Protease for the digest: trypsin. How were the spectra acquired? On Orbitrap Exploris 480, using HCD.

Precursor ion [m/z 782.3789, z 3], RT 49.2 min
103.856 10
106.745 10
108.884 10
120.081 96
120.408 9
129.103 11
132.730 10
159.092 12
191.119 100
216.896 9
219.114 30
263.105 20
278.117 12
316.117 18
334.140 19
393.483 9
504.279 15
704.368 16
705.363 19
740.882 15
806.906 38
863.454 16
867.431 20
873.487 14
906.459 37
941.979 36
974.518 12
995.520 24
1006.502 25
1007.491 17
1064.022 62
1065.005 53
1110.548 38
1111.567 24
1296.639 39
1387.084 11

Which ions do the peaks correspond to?
120.081,imm(F)
159.092,imm(W)
191.119,a2
219.114,b2
263.105,int. FD
316.117,int. DEA
334.140,b3
504.279,y4
704.368,y6
705.363,y11(2+)
740.882,y12(2+)
867.431,y7
906.459,y15(2+)
941.979,y16(2+)
995.520,y8
1006.502,y17(2+)
1064.022,y18(2+)
1110.548,y9
1296.639,y10

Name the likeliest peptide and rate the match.
AFDEASIMALWDKYAETVER
Probability correct: 99%

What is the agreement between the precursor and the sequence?
The expected m/z is 782.3755, making the error +4.4 ppm.